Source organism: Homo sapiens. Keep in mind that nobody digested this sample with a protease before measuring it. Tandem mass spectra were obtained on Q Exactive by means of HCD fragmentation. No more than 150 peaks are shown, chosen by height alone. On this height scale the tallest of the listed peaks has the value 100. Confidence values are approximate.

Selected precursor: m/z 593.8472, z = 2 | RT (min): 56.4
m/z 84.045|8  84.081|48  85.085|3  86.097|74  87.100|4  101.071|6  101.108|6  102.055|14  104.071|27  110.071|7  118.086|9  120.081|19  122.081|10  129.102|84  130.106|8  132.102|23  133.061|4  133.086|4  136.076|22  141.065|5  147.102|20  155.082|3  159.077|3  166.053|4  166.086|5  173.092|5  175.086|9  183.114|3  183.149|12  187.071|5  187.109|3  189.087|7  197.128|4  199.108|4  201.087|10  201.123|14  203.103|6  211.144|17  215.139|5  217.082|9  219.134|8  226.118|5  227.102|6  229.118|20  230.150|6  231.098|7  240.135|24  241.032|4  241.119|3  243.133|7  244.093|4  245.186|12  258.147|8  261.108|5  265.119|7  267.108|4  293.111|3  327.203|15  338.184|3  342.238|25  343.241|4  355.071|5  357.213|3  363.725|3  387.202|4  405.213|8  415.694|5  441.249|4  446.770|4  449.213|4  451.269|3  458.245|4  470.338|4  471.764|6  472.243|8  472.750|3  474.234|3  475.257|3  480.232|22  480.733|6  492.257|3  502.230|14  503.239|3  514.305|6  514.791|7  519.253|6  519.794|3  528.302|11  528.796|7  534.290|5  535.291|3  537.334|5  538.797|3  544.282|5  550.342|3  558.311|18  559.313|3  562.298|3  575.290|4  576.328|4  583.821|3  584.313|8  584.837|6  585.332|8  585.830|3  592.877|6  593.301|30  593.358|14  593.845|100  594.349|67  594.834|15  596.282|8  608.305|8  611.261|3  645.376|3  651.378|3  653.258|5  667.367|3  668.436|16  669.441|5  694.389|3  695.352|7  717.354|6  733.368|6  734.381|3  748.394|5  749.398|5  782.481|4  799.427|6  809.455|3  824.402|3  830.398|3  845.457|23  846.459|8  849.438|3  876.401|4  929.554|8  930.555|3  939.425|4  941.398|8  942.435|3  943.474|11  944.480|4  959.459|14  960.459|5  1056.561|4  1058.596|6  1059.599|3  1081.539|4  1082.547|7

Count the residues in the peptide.
The peptide has 10 residues.

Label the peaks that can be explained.
Imm-E-H2O 84.05
Imm-K-NH3 84.08
Imm-K-NH3 isotope 85.09
Imm-L/I 86.10
Imm-L/I isotope 87.10
a1 101.11
Imm-E 102.06
Imm-F 120.08
y1 132.10
a2 230.15
b2-H2O 240.14
b2-NH3 241.12
y2 245.19
b2 258.15
PTK internal 327.20
y3 342.24
y3 isotope 343.24
b3-H2O 387.20
b3 405.21
NPTK internal 441.25
y4 470.34
b8++ 471.76
b4-NH3 502.23
b4 519.25
b9-NH3++ 519.79
b9++ 528.30
parent-H2O++ 584.84
parent-NH3++ 585.33
parent-NH3++ isotope 585.83
parent++ 593.85
parent++ isotope 594.35
y6 668.44
y6 isotope 669.44
b6 717.35
y7 782.48
b7 845.46
b7 isotope 846.46
y8 929.55
y8 isotope 930.56
y9 1058.60
y9 isotope 1059.60

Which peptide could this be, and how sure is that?
KEFNPTKPLL
Certainty: firm, 99%

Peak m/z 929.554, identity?
Peak at m/z 929.554, assigned y8: the last 8 residues (FNPTKPLL), charge 1+.